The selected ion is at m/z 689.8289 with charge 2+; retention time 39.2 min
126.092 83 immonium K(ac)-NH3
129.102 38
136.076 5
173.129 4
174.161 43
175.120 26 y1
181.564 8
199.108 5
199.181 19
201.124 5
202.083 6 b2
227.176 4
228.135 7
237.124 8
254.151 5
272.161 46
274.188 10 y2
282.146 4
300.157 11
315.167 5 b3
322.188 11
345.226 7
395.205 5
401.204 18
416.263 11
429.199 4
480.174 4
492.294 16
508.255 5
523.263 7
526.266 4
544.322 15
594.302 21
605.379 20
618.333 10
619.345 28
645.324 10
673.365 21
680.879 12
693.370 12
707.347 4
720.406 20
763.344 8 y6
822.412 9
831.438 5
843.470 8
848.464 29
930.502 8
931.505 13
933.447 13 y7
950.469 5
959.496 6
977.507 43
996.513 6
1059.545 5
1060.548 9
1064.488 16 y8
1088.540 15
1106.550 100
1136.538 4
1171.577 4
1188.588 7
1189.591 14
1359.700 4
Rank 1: NSIMK(+42.01)C(+57.02)DVDVR
Posterior probability: 0.80
Neutral mass: 1377.643 Da

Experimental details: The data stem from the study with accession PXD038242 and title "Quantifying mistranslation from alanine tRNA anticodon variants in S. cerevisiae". Sampled organism(s): Saccharomyces cerevisiae. The sample: material: cells; medium: medium lacking leucine and uracil. The protease here was trypsin. Precursors were fragmented using HCD; instrument: Orbitrap Eclipse.